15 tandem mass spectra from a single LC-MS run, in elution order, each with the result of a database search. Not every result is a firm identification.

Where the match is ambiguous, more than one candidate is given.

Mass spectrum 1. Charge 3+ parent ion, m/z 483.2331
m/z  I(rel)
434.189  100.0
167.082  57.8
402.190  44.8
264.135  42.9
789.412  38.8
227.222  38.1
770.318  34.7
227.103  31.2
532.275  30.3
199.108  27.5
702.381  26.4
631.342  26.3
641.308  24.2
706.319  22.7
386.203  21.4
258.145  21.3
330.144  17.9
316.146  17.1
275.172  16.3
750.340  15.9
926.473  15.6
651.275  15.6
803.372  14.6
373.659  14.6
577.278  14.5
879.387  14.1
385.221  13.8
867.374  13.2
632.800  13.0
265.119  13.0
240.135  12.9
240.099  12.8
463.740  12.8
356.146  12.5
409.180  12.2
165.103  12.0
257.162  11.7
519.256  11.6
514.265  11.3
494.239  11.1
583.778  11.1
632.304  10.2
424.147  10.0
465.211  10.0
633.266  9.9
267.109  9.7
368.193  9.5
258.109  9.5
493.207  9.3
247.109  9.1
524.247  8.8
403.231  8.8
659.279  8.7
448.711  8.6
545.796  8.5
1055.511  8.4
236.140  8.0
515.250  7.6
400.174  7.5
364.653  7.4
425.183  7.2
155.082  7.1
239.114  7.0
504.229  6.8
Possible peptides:
1. SPPEE[Dehydrated]HSAVEQQK | 35%
2. S[Dehydrated]PPEEHSAVEQQK | 30%
3. SPPE[Dehydrated]EHSAVEQQK | 20%
Precursor neutral mass: 1446.677 Da
What each peak is, assuming the first: 167.082 -> b2-18, 264.135 -> b3-18, 789.412 -> y7, 532.275 -> y4, 702.381 -> y6, 631.342 -> y5, 386.203 -> y3-17, 258.145 -> y2-17, 330.144 -> b6^2, 275.172 -> y2, 926.473 -> y8, 373.659 -> b7^2, 385.221 -> y3-18, 632.800 -> y11^2 isotope, 463.740 -> y8^2, 409.180 -> b8^2, 257.162 -> y2-18, 519.256 -> y9^2, 514.265 -> y4-18, 583.778 -> y10^2, 632.304 -> y11^2, 633.266 -> internal PEE[Dehydrated]HSA, 403.231 -> y3, 659.279 -> b6, 515.250 -> y4-17, 400.174 -> b8-18^2, 364.653 -> b7-18^2

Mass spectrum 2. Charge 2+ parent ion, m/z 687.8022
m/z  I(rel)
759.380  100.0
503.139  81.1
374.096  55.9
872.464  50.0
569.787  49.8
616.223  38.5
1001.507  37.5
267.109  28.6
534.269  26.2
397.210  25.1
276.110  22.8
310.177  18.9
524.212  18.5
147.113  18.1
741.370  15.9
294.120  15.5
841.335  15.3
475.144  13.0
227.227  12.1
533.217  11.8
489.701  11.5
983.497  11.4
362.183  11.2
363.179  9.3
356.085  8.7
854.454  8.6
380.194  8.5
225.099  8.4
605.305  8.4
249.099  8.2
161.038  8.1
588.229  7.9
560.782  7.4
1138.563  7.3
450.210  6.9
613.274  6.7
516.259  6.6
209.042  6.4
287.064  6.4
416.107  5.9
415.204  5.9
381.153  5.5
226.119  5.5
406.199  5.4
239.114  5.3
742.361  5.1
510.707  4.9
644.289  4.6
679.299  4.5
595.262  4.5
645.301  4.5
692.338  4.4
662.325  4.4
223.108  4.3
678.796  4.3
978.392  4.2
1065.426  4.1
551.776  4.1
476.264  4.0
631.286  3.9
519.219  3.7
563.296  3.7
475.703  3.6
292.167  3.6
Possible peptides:
1. SC[+45.9877]HELPQHSYK | 90%
Precursor neutral mass: 1373.590 Da
What each peak is: 759.380 -> y6, 503.139 -> b4, 374.096 -> b3, 872.464 -> y7, 569.787 -> y9^2, 616.223 -> b5, 1001.507 -> y8, 267.109 -> internal HE, 534.269 -> y4, 397.210 -> y3, 310.177 -> y2, 524.212 -> b9-18^2, 147.113 -> y1, 741.370 -> y6-18, 841.335 -> b7, 475.144 -> a4, 533.217 -> b9^2, 489.701 -> b8^2, 983.497 -> y8-18, 363.179 -> internal PQH, 356.085 -> b3-18, 854.454 -> y7-18, 380.194 -> y6^2, 225.099 -> internal HS, 249.099 -> internal HE-18, 588.229 -> a5, 560.782 -> y9-18^2, 1138.563 -> y9, 450.210 -> internal PQHS, 613.274 -> internal PQHSY, 516.259 -> y4-18, 209.042 -> a2, 287.064 -> internal C[+45.9877]H, 416.107 -> internal C[+45.9877]HE, 226.119 -> internal PQ, 239.114 -> internal HE-28, 644.289 -> y10^2, 679.299 -> precursor-18^2 isotope, 645.301 -> y5-17, 662.325 -> y5, 678.796 -> precursor-18^2, 978.392 -> b8, 1065.426 -> b9, 476.264 -> internal LPQH, 292.167 -> y2-18

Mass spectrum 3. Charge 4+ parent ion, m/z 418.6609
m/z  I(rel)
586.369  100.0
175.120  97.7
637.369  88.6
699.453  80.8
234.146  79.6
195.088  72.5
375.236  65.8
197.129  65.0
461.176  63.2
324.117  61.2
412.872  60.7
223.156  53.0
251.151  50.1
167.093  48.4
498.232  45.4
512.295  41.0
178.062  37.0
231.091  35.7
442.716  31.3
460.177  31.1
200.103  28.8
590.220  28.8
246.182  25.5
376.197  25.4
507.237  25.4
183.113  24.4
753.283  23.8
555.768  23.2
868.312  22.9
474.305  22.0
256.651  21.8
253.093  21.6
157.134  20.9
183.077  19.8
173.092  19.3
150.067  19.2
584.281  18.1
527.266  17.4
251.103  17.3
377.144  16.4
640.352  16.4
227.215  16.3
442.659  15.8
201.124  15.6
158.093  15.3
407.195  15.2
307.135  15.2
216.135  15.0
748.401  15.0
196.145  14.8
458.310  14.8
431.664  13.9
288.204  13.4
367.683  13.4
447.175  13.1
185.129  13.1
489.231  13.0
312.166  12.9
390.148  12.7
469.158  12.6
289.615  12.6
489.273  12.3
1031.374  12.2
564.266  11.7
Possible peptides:
1. GHGHDHYDYEHC[+45.9877]R | 90%
Precursor neutral mass: 1670.614 Da
What each peak is: 175.120 -> y1, 195.088 -> b2, 461.176 -> y3, 324.117 -> y2, 167.093 -> a2, 231.091 -> y3^2, 460.177 -> b8^2, 590.220 -> y4, 753.283 -> y5, 868.312 -> y6, 377.144 -> y5^2, 158.093 -> y1-17, 447.175 -> internal HGHD, 390.148 -> y8^3, 1031.374 -> y7

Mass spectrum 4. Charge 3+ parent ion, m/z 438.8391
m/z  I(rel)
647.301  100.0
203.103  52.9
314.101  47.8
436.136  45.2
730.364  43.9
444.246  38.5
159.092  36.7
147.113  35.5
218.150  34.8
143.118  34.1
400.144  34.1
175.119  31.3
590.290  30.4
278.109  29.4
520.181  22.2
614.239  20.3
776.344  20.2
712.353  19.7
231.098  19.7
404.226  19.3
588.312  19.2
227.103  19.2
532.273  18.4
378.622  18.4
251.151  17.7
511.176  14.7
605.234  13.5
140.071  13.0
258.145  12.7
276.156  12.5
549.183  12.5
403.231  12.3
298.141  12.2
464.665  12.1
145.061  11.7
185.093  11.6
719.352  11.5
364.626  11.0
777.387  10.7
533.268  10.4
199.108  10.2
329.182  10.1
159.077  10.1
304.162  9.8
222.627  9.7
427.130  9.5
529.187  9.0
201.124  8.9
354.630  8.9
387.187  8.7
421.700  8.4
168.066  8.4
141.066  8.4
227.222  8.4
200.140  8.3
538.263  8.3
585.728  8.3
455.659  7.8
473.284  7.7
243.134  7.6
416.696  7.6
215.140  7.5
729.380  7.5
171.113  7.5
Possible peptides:
1. SGIESDEDPEAK and a calcium ion in place of two protons (+37.947 Da), position not fixed by the fragments | 90%
Precursor neutral mass: 1313.495 Da
What each peak is: 444.246 -> y4, 147.113 -> y1, 218.150 -> y2, 520.181 -> y9-18^2, 614.239 -> y11^2, 605.234 -> y11-18^2, 258.145 -> b3, 298.141 -> internal PEA, 464.665 -> y8^2, 145.061 -> b2, 329.182 -> y3-18, 222.627 -> y4^2, 529.187 -> y9^2, 201.124 -> y2-17, 387.187 -> b4, 200.140 -> y2-18, 585.728 -> y10^2, 455.659 -> y8-18^2

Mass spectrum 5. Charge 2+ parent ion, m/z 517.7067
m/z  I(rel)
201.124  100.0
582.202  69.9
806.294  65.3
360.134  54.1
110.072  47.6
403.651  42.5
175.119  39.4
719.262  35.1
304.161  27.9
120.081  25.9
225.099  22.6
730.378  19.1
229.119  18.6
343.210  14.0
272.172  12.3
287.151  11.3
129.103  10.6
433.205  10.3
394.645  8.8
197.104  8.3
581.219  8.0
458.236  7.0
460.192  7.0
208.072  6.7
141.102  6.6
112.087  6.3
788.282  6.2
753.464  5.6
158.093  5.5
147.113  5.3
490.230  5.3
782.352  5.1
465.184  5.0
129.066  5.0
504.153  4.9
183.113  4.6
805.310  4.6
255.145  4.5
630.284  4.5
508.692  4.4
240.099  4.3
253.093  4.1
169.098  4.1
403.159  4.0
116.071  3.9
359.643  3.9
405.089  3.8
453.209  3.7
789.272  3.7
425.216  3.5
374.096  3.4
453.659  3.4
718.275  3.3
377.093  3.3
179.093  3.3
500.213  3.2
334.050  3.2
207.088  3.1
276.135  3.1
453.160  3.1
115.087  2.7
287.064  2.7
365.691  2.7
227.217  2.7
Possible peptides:
1. DLSHC[+45.9877]Q[+0.9840]ER | 90%
Precursor neutral mass: 1033.399 Da
What each peak is: 201.124 -> a2, 582.202 -> y4, 806.294 -> y6, 360.134 -> y5^2, 110.072 -> imm H, 403.651 -> y6^2, 175.119 -> y1, 719.262 -> y5, 304.161 -> y2, 225.099 -> internal SH, 229.119 -> b2, 433.205 -> y3, 394.645 -> y6-18^2, 197.104 -> internal SH-28, 460.192 -> y7^2, 112.087 -> imm R-17, 788.282 -> y6-18, 158.093 -> y1-17, 453.209 -> b4, 789.272 -> y6-17, 425.216 -> a4, 374.096 -> internal SHC[+45.9877], 207.088 -> internal SH-18, 287.064 -> internal HC[+45.9877]

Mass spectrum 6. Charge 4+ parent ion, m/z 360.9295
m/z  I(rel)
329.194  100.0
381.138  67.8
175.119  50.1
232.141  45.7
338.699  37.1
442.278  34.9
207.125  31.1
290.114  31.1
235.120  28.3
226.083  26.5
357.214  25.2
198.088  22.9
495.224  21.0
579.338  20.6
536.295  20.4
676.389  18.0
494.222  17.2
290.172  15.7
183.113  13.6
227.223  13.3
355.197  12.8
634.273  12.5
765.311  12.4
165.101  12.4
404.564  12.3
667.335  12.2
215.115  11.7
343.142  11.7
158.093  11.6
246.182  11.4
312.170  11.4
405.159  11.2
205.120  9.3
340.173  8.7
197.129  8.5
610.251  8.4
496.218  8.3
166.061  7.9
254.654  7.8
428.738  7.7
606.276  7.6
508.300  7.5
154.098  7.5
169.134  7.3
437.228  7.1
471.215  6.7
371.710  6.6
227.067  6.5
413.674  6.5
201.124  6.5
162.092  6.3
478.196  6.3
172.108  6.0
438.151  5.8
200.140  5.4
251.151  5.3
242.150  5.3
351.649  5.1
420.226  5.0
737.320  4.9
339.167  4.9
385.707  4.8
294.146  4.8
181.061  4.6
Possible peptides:
1. MNRS[Phospho]PVPHLPGR | 95%
Precursor error: +2.2 ppm
Matched intensity: 50%
Precursor neutral mass: 1439.689 Da
What each peak is: 329.194 -> y3, 175.119 -> y1, 232.141 -> y2, 338.699 -> y6^2, 442.278 -> y4, 207.125 -> internal PH-28, 235.120 -> internal PH, 579.338 -> y5, 676.389 -> y6, 290.172 -> y5^2, 765.311 -> b6, 165.101 -> y3^2, 667.335 -> b6-98, 215.115 -> y2-17, 158.093 -> y1-17, 312.170 -> y3-17, 197.129 -> internal PV, 169.134 -> internal PV-28, 437.228 -> y11^3, 471.215 -> b4-98, 438.151 -> internal NRS[Phospho], 251.151 -> internal HL, 737.320 -> a6

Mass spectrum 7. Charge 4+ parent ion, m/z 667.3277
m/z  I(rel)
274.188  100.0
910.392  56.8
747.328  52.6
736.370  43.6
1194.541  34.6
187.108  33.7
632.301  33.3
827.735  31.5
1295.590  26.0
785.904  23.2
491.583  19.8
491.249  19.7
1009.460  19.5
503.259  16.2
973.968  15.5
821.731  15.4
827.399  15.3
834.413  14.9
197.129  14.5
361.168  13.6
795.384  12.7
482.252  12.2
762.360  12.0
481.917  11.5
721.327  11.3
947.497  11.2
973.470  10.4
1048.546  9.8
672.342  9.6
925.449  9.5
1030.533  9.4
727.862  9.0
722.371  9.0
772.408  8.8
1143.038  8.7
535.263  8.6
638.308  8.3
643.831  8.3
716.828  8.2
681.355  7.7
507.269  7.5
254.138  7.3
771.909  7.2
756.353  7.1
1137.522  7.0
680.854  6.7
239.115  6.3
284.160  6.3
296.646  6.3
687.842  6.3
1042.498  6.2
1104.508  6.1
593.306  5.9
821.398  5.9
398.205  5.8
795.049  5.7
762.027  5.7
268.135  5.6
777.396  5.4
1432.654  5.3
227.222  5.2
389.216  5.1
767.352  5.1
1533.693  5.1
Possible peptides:
1. SVPVSNHGEIITHTGQVYDENDVR | 99%
Precursor error: +3.2 ppm
Matched intensity: 59%
Precursor neutral mass: 2665.282 Da
What each peak is: 274.188 -> y2, 910.392 -> y7, 747.328 -> y6, 1194.541 -> y10, 187.108 -> b2, 632.301 -> y5, 827.735 -> y22^3 isotope, 1295.590 -> y11, 1009.460 -> y8, 503.259 -> y4, 973.968 -> y17^2 isotope, 827.399 -> y22^3, 197.129 -> internal VP, 795.384 -> y21^3 isotope, 762.360 -> y20^3 isotope, 973.470 -> y17^2, 535.263 -> internal PVSNH, 716.828 -> y12^2, 1137.522 -> y9, 239.115 -> internal TH, 284.160 -> b3, 398.205 -> internal PVSN, 795.049 -> y21^3, 762.027 -> y20^3, 1432.654 -> y12, 389.216 -> y3, 767.352 -> y13^2, 1533.693 -> y13

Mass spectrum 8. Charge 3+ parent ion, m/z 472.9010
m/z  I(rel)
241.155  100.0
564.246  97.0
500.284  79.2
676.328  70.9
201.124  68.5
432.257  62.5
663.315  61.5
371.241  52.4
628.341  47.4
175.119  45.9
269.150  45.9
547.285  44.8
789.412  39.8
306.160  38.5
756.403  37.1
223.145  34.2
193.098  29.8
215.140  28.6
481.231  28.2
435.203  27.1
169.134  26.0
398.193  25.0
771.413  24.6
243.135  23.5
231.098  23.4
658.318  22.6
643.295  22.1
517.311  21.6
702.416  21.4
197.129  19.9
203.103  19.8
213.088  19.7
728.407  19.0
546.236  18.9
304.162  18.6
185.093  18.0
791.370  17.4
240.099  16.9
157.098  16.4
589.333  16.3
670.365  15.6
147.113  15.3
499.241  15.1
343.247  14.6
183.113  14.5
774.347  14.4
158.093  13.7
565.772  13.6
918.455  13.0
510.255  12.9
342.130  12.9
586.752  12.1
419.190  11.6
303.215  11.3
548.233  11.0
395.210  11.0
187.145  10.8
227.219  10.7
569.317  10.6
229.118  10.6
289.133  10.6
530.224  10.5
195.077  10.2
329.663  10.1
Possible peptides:
1. [Delta:H(2)C(2)]-ELETELEDERK | 85%
Precursor error: +2.2 ppm
Matched intensity: 32%
Precursor neutral mass: 1415.681 Da
What each peak is: 241.155 -> a2, 676.328 -> y5, 432.257 -> y3, 269.150 -> b2, 547.285 -> y4, 789.412 -> y6, 481.231 -> b4-18, 398.193 -> b3, 658.318 -> y5-18, 147.113 -> y1, 499.241 -> b4, 565.772 -> y9-18^2, 918.455 -> y7, 510.255 -> y8^2, 303.215 -> y2, 395.210 -> y6^2, 530.224 -> internal EDER, 329.663 -> y5-18^2

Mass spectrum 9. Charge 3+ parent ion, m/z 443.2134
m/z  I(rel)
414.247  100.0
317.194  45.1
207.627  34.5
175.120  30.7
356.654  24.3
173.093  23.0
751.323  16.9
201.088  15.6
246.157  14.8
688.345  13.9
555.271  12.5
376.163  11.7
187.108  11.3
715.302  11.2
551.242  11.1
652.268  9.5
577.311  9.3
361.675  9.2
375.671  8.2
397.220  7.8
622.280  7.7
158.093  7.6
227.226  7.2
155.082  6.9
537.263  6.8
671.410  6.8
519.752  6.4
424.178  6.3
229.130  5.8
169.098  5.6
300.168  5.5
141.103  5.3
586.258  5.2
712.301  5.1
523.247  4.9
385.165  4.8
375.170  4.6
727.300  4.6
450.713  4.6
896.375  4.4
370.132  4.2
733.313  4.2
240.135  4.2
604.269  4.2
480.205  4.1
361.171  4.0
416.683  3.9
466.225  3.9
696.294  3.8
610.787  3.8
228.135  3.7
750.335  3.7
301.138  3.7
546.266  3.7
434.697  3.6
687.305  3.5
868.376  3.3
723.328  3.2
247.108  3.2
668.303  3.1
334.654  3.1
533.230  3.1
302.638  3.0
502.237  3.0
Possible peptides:
1. AEAGVLGEYPAAR and an aluminium ion in place of three protons (+23.958 Da), position not fixed by the fragments | 90%
Precursor neutral mass: 1326.618 Da
What each peak is: 414.247 -> y4, 317.194 -> y3, 207.627 -> y4^2, 175.120 -> y1, 356.654 -> y6-18^2, 173.093 -> a2, 751.323 -> b8, 201.088 -> b2, 246.157 -> y2, 555.271 -> y11-18^2, 577.311 -> y5, 397.220 -> y4-17, 158.093 -> y1-17, 519.752 -> y10-18^2, 229.130 -> y2-17, 169.098 -> internal PA, 300.168 -> y3-17, 141.103 -> internal PA-28, 712.301 -> y6-18, 385.165 -> y7-18^2, 450.713 -> y8^2, 896.375 -> b9-18, 733.313 -> b8-18, 240.135 -> internal PAA, 228.135 -> internal AGV, 723.328 -> a8

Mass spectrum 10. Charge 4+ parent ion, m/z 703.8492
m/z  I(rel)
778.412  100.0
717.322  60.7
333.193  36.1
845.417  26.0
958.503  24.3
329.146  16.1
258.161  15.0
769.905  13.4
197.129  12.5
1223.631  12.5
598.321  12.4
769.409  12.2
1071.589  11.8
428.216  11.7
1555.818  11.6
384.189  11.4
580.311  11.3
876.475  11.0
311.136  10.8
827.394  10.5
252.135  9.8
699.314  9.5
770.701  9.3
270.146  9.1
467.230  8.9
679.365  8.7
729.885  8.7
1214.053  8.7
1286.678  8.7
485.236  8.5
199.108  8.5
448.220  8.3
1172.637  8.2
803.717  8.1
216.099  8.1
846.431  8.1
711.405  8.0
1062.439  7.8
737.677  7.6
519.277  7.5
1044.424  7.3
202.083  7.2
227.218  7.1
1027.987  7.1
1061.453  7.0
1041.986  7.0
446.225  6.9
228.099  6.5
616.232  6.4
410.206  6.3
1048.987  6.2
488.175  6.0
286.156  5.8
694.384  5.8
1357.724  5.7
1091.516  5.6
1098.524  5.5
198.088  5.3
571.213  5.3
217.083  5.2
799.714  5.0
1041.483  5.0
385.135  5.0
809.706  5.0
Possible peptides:
1. ASSTVNN[Deamidated]GNSQPVPTANTIIKPGDDWK | 65%
2. ASSTVNNGN[Deamidated]SQPVPTANTIIKPGDDWK | 10%
3. ASSTVN[Deamidated]NGNSQPVPTANTIIKPGDDWK | 10%
Precursor neutral mass: 2811.368 Da
What each peak is, assuming the first: 778.412 -> y14^2, 717.322 -> y6, 333.193 -> y2, 845.417 -> y7, 958.503 -> y8, 329.146 -> b4-18, 769.905 -> y14-17^2, 197.129 -> internal PV, 598.321 -> internal PTANTI, 769.409 -> y14-18^2, 1071.589 -> y9, 428.216 -> b5-18, 1555.818 -> y14, 384.189 -> internal PTAN, 580.311 -> internal PVPTAN, 876.475 -> y16^2, 252.135 -> internal PTA-18, 699.314 -> y6-18, 270.146 -> internal PTA, 679.365 -> y12^2, 729.885 -> y13^2, 1286.678 -> y11, 485.236 -> internal PTANT, 199.108 -> internal PT, 448.220 -> y3, 1172.637 -> y10, 216.099 -> y3-17^2, 519.277 -> y14^3, 1044.424 -> b11-17, 202.083 -> internal NS, 1061.453 -> b11, 446.225 -> b5, 228.099 -> b3-18, 1357.724 -> y12, 571.213 -> internal PGDDW, 385.135 -> internal PGDD

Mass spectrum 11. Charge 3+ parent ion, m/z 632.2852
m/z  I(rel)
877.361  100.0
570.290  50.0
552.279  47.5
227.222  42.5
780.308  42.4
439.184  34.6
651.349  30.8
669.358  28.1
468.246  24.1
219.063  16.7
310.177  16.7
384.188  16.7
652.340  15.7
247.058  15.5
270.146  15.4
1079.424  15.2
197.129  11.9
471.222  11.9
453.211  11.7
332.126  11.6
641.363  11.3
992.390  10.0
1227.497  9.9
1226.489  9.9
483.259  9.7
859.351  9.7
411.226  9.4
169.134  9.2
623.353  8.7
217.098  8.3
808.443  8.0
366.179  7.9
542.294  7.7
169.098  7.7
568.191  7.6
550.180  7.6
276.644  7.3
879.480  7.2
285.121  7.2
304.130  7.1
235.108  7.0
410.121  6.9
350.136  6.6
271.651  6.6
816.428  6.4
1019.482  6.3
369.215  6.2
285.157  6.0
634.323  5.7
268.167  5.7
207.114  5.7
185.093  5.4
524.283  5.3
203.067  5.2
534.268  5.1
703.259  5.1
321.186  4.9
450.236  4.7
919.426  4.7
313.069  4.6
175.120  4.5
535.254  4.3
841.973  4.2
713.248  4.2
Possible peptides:
1. VPATNSVFSDPC[+45.9877]YGTYK | 90%
Precursor neutral mass: 1893.834 Da
What each peak is: 877.361 -> y7, 570.290 -> b6, 552.279 -> b6-18, 780.308 -> y6, 439.184 -> y7^2, 651.349 -> b7-18, 669.358 -> b7, 468.246 -> y4, 219.063 -> internal PC[+45.9877]-28, 310.177 -> y2, 384.188 -> internal PATN, 247.058 -> internal PC[+45.9877], 270.146 -> internal PAT, 1079.424 -> y9, 197.129 -> b2, 471.222 -> internal PATNS, 332.126 -> internal FSD-18, 641.363 -> a7, 992.390 -> y8, 1227.497 -> y10 isotope, 1226.489 -> y10, 483.259 -> b5, 859.351 -> y7-18, 411.226 -> y3, 169.134 -> a2, 217.098 -> internal FS-18, 542.294 -> a6, 169.098 -> internal PA, 568.191 -> internal PC[+45.9877]YGT, 235.108 -> internal FS, 410.121 -> internal PC[+45.9877]Y, 350.136 -> internal FSD, 816.428 -> b8, 369.215 -> b4, 268.167 -> b3, 207.114 -> internal FS-28, 203.067 -> internal SD, 450.236 -> y4-18, 313.069 -> internal C[+45.9877]Y

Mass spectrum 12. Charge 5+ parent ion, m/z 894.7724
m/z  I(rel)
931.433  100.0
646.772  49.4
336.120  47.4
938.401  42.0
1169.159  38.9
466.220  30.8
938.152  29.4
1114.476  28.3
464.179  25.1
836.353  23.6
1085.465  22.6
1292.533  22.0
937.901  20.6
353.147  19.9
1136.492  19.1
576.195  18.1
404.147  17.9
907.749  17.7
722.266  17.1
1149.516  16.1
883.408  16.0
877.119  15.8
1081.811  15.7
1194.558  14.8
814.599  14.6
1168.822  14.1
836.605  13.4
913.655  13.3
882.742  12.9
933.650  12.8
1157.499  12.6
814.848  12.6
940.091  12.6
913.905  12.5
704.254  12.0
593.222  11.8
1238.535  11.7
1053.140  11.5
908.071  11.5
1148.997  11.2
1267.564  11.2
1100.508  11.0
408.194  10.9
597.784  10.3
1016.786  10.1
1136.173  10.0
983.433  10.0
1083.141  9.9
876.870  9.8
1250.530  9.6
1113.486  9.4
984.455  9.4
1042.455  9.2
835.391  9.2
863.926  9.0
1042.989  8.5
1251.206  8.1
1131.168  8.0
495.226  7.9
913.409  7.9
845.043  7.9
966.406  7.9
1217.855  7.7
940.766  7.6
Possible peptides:
1. EEYGDQPFYSGC[+45.9877]TEGDIHVDVGQMHLSHPPS[+79.9663]PPMSSQER | 85%
Precursor neutral mass: 4468.826 Da
What each peak is: 931.433 -> y8, 646.772 -> y11^2, 336.120 -> internal YGD, 1169.159 -> y31^3 isotope, 466.220 -> y8^2, 1114.476 -> y30^3, 464.179 -> internal YGDQ, 1085.465 -> y29^3, 1292.533 -> y11, 576.195 -> b5-18, 404.147 -> b3-18, 722.266 -> b6, 1194.558 -> y11-98, 1168.822 -> y31^3, 882.742 -> y23^3, 940.091 -> y25^3, 704.254 -> b6-18, 1148.997 -> y20^2, 408.194 -> internal PFY, 597.784 -> y11-98^2, 1016.786 -> y27^3, 495.226 -> internal PFYS, 845.043 -> y22^3, 1217.855 -> y32^3

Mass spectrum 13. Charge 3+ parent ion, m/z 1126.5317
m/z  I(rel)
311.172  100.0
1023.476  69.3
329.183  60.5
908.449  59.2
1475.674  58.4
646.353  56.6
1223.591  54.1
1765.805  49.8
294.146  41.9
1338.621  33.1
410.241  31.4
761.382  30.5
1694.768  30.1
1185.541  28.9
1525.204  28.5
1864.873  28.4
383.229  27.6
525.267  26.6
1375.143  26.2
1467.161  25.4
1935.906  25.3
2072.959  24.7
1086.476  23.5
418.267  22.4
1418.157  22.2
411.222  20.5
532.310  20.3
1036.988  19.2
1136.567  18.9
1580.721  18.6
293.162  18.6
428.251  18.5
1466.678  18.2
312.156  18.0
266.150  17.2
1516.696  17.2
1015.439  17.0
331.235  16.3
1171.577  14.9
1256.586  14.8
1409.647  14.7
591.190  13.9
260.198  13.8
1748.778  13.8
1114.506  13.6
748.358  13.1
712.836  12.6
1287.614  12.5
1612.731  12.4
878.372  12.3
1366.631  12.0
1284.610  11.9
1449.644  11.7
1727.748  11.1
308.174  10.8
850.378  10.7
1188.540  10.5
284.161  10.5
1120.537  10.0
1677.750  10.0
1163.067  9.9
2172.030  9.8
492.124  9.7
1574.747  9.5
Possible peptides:
1. QTVVN[+0.9840]SC[+45.9877]GTVGLVHAVANNQDSIDFDNNSALK | 85%
Precursor neutral mass: 3376.573 Da
What each peak is: 311.172 -> b3-18, 1023.476 -> y9, 329.183 -> b3, 908.449 -> y8, 1475.674 -> y28^2, 646.353 -> y6, 1223.591 -> y11, 1765.805 -> y16, 1338.621 -> y12, 410.241 -> b4-18, 761.382 -> y7, 1694.768 -> y15, 1525.204 -> y29^2, 1864.873 -> y17, 525.267 -> b5-18, 1467.161 -> y28-17^2, 1935.906 -> y18, 2072.959 -> y19, 418.267 -> y4, 1418.157 -> y27^2, 411.222 -> b4-17, 532.310 -> y5, 1036.988 -> y19^2, 1136.567 -> y10, 1580.721 -> y14, 428.251 -> b4, 1466.678 -> y13, 312.156 -> b3-17, 1516.696 -> y29-17^2, 331.235 -> y3, 1171.577 -> y22^2, 1409.647 -> y27-17^2, 260.198 -> y2, 1748.778 -> y16-17, 748.358 -> b15-18^2, 712.836 -> b14-18^2, 1287.614 -> b13-18, 1366.631 -> b26^2, 1449.644 -> y13-17, 308.174 -> internal VHA, 1188.540 -> b12-18, 1120.537 -> precursor-18^3, 1677.750 -> y15-17, 1163.067 -> y22-17^2, 2172.030 -> y20, 1574.747 -> y30^2

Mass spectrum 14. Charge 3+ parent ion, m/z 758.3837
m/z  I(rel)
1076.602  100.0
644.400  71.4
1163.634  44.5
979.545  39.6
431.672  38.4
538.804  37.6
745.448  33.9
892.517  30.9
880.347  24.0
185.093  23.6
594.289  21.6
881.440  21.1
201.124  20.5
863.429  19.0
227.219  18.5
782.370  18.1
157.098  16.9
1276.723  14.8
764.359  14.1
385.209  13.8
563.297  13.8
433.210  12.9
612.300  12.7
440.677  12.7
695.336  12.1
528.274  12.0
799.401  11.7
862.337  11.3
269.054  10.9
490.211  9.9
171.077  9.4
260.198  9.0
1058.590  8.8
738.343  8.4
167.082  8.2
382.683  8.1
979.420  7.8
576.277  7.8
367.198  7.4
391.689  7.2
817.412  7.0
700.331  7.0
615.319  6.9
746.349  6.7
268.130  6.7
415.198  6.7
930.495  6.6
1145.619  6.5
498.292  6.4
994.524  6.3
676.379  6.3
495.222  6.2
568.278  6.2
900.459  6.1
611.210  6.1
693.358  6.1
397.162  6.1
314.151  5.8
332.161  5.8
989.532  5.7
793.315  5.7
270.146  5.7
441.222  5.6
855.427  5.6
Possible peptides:
1. TS[Phospho]PGSTVTSVLSPSFTPTSVIK | 90%
Precursor error: +2.3 ppm
Matched intensity: 61%
Precursor neutral mass: 2272.129 Da
What each peak is: 1076.602 -> y10, 644.400 -> y6, 1163.634 -> y11, 979.545 -> y9, 538.804 -> y10^2, 745.448 -> y7, 892.517 -> y8, 880.347 -> b9-18, 185.093 -> internal SP, 201.124 -> internal TV, 157.098 -> internal SP-28, 1276.723 -> y12, 385.209 -> internal LSPS, 433.210 -> internal PSFT, 612.300 -> b7-98, 269.054 -> b2, 171.077 -> b2-98, 260.198 -> y2, 1058.590 -> y10-18, 167.082 -> internal SP-18, 979.420 -> b10-18, 268.130 -> b3-98, 1145.619 -> y11-18, 498.292 -> internal PTSVI, 611.210 -> b6, 314.151 -> internal PSF-18, 332.161 -> internal PSF, 793.315 -> b8-18

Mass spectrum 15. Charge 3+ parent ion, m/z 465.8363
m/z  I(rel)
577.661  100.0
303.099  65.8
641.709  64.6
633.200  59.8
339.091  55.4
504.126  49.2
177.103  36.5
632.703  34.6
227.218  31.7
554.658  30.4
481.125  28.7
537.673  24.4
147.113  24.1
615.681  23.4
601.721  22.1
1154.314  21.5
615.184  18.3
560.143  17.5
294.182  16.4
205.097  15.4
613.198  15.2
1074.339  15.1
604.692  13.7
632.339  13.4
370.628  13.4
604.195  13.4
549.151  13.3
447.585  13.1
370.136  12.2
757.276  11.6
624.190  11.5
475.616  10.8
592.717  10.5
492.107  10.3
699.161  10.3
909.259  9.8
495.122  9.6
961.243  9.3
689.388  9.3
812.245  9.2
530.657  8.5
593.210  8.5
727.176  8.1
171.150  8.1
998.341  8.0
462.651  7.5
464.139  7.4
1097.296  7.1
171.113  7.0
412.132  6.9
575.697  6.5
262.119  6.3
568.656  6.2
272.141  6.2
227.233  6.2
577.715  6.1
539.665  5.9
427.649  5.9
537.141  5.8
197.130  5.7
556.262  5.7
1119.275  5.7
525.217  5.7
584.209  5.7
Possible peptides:
1. LGFGC[Methylthio]DYC[Methylthio]LFK with a calcium ion in place of two protons (+37.947 Da) (unlocalised) | 40%
Precursor neutral mass: 1394.487 Da
What each peak is: 641.709 -> y10^2, 633.200 -> y10-17^2, 632.703 -> y10-18^2, 147.113 -> y1, 294.182 -> y2, 613.198 -> y9^2, 604.692 -> y9-18^2 isotope, 604.195 -> y9-18^2, 530.657 -> y8-18^2, 171.113 -> b2, 262.119 -> internal GFG, 539.665 -> y8^2, 427.649 -> y6-18^2, 556.262 -> y4

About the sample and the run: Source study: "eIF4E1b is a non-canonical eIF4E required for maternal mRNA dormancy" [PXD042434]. The biological source of the sample is Danio rerio. The protease here was trypsin. The spectra were recorded with HCD fragmentation.